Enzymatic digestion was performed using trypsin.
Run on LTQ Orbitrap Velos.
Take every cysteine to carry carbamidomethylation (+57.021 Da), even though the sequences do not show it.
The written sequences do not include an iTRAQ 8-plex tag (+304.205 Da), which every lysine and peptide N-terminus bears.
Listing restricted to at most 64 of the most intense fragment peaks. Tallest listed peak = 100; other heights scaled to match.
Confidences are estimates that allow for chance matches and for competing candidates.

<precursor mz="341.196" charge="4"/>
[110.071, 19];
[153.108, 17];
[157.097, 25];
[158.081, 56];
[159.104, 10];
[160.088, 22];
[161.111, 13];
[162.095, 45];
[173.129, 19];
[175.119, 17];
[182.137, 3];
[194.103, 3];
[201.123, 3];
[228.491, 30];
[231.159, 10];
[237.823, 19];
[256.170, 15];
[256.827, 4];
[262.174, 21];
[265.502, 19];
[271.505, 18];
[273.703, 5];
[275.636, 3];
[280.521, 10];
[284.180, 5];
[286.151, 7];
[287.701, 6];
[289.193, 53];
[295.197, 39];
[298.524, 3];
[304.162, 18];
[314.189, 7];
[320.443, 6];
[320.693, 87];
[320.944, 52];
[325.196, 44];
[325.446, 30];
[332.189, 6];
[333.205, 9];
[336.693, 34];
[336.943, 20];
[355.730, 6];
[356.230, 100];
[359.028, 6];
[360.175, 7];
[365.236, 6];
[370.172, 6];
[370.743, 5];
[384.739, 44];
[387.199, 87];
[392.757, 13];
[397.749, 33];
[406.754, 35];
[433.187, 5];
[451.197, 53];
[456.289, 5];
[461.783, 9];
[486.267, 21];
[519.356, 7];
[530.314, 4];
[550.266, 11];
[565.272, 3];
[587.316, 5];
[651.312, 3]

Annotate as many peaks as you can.
b3(2+): 356.230
y3-CH4SO: 387.199
y3: 451.197
prec-CH4SO(4+): 325.196
b4(2+): 406.754
prec-H2O(4+): 336.693
b4-H2O(2+): 397.749
prec-CH4SO(4+) M+1: 325.446
y4-CH4SO: 486.267
prec-NH3(4+): 336.943
Imm-H: 110.071
b3(3+): 237.823
b4(3+): 271.505
y2: 304.162
y1: 175.119
y4: 550.266
b1(2+): 231.159
y2-H2O: 286.151
b2(2+): 287.701
b5(2+): 456.289
y5-CH4SO: 587.316
y3-H2O: 433.187
y5: 651.312
y4(2+): 275.636

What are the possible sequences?
RLHTVM[Oxidation]ER (near certain, 99%)

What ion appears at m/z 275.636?
mz=275.636; ion=y4(2+); description=the last 4 residues (VMER), charge 2+